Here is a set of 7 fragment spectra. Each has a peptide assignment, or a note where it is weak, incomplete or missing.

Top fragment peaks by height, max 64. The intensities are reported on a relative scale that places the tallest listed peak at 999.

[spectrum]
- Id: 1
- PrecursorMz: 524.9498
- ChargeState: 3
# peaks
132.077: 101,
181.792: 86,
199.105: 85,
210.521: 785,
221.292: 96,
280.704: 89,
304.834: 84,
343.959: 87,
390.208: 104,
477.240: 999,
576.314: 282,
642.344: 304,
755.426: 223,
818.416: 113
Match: KVVDEAINQVSSQR, strong, 90%
Peak labels: y3 (390.208), y4 (477.240), y5 (576.314), b6 (642.344), b7 (755.426), y7 (818.416)

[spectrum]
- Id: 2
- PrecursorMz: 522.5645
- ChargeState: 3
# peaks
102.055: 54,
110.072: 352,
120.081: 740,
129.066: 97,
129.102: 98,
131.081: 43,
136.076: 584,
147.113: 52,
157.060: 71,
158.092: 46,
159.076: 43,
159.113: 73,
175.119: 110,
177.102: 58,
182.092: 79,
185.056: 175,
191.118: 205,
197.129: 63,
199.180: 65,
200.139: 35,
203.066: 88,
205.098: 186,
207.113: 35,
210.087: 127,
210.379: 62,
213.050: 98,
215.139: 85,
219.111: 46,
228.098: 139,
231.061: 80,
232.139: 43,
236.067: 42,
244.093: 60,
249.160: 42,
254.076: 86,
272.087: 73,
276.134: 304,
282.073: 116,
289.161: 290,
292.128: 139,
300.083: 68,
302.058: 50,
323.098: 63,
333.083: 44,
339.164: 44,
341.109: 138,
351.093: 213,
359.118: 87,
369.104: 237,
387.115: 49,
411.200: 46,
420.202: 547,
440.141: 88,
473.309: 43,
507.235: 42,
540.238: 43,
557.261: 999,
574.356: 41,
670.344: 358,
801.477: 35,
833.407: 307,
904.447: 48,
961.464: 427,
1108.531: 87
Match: DDS[Dehydrated]SAFGAYLHMGGR, very weak, 35% / D[Dehydrated]DSSAFGAYLHMGGR, very weak, 25% / DD[Dehydrated]SSAFGAYLHMGGR, very weak, 25% / DDSS[Dehydrated]AFGAYLHMGGR, very weak, 5%
The peaks do not settle the modification site.
Peak labels (top candidate): imm(H) (110.072), imm(F) (120.081), int. GA (129.066), int. SA-CO (131.081), imm(Y) (136.076), int. S[Dehydrated]S (157.060), y1-NH3 (158.092), int. SA (159.076), y1 (175.119), int. FG-CO (177.102), int. DS[Dehydrated] (185.056), int. AF-CO (191.118), a2 (203.066), int. FG (205.098), int. S[Dehydrated]SA-H2O (210.087), b2-H2O (213.050), int. AF (219.111), int. S[Dehydrated]SA (228.098), b2 (231.061), y2 (232.139), a3 (272.087), int. AFG (276.134), b3-H2O (282.073), y3 (289.161), int. GAY (292.128), b3 (300.083), a4 (359.118), b4-H2O (369.104), b4 (387.115), y4 (420.202), b5-H2O (440.141), y5-NH3 (540.238), y5 (557.261), y6 (670.344), y7 (833.407), y8 (904.447), y9 (961.464), y10 (1108.531)

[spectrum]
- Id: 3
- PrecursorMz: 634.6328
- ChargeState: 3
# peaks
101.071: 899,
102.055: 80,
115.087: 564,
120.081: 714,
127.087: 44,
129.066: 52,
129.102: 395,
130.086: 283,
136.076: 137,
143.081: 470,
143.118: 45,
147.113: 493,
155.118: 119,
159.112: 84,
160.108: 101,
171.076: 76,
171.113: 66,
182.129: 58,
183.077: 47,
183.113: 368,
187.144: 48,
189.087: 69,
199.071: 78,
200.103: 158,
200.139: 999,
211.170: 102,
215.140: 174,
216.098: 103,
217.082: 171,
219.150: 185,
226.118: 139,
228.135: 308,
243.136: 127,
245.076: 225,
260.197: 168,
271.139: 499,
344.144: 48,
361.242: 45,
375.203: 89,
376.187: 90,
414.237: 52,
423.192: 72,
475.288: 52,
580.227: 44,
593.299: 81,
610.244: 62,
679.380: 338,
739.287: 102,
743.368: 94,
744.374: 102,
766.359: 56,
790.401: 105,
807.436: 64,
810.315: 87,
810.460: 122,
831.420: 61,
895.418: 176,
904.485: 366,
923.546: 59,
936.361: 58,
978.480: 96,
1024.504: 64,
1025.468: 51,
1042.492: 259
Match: AAQVSEEASTPQGFNTLK + an aluminium ion in place of three protons (+23.958 Da) (site open), strong, 90%
Peak labels: imm(Q) (101.071), imm(E) (102.055), a2 (115.087), imm(F) (120.081), y1-H2O (129.102), y1-NH3 (130.086), b2 (143.081), y1 (147.113), y2 (260.197), b3 (271.139), y3 (361.242), y4 (475.288), b6 (610.244), y6 (679.380), b7 (739.287), y7-NH3 (790.401), y7 (807.436), b8 (810.315), y8 (904.485)

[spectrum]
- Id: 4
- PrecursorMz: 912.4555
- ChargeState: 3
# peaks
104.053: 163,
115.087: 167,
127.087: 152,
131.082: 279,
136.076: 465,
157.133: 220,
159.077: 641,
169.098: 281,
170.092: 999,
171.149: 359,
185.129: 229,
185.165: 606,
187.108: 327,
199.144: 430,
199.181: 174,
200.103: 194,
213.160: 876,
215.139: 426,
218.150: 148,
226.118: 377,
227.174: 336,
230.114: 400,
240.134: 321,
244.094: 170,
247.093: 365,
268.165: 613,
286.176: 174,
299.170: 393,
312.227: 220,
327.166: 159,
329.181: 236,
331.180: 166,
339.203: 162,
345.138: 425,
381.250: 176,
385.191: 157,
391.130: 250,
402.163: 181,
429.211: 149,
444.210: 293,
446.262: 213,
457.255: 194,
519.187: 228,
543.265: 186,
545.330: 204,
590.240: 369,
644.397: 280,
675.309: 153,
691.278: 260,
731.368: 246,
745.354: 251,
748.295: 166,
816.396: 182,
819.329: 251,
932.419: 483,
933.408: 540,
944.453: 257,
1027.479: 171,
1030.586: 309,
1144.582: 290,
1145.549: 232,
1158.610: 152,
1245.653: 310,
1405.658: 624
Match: ALNWLTGN[Deamidated]QYQAESQDGTIVVEVAK, weak, 45% / ALNWLTGNQYQ[Deamidated]AESQDGTIVVEVAK, very weak, 15% / ALNWLTGNQYQAESQDGTIVVEVAK at M+1, very weak, 15% / ALNWLTGNQ[Deamidated]YQAESQDGTIVVEVAK, very weak, 10%
Deamidation and a 13C precursor both add about 1 Da.
Peak labels (top candidate): imm(Y) (136.076), a2 (157.133), b2 (185.129), y2 (218.150), b3 (299.170), y4 (446.262), y5 (545.330), y6 (644.397), y10 (1030.586), y12 (1245.653)

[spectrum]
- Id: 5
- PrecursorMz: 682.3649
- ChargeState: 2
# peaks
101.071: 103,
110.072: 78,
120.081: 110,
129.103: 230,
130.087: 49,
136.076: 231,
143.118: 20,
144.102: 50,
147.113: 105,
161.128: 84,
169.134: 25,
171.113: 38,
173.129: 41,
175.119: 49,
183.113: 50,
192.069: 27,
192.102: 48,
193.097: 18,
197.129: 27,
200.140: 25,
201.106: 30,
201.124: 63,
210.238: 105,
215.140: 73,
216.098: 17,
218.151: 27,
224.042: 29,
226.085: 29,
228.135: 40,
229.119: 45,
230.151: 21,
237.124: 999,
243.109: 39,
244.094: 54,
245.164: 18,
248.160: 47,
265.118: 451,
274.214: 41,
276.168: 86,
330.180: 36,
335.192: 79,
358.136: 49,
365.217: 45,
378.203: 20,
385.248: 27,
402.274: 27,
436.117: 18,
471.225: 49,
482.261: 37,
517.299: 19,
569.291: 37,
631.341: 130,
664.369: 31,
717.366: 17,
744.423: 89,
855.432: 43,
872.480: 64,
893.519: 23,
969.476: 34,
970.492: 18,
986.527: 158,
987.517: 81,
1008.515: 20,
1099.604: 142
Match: unidentified

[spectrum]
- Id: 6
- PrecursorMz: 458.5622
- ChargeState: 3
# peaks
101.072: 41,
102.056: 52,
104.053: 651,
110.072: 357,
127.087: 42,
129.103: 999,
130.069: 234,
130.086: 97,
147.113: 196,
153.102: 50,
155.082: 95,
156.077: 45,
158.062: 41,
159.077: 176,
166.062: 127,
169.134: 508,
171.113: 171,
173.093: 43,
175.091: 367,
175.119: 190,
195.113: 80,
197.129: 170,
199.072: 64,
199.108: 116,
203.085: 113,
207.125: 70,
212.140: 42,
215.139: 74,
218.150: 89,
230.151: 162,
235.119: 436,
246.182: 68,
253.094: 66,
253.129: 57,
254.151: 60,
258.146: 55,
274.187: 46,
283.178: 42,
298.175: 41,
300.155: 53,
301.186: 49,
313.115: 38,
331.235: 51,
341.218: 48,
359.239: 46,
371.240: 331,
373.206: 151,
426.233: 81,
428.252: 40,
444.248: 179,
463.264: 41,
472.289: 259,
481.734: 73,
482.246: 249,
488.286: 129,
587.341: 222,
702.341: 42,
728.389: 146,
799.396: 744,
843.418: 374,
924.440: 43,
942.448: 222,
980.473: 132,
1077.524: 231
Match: MATKE[Methyl]PDDTPVR, strong, 90%
Peak labels: imm(M) (104.053), a2 (175.091), y1 (175.119), b2 (203.085), y2 (274.187), int. ATK-H2O (283.178), int. TPV (298.175), int. ATK (301.186), y3 (371.240), int. TKE[Methyl] (373.206), int. ATKE[Methyl] (444.248), y4 (472.289), y6 (702.341), y7 (799.396), y8-H2O (924.440), y8 (942.448)

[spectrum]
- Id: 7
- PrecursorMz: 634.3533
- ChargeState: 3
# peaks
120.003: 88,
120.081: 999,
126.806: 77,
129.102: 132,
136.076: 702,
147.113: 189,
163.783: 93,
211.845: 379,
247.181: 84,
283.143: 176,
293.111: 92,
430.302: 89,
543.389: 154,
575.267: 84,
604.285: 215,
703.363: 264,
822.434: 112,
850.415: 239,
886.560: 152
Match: RSMQTVFYETLLALVK at M+2, strong, 90%
Peak labels: imm(F) (120.081), y1-H2O (129.102), imm(Y) (136.076), y1 (147.113), int. YE (293.111), y4 (430.302), y5 (543.389), b5 (604.285), b6 (703.363), a7 (822.434), b7 (850.415), y8 (886.560)

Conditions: The biological material was derived from Bacillus subtilis subsp. subtilis str. 168. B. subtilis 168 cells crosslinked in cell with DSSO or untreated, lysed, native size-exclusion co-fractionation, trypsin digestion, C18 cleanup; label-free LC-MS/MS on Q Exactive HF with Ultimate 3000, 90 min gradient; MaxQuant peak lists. The protease used was trypsin.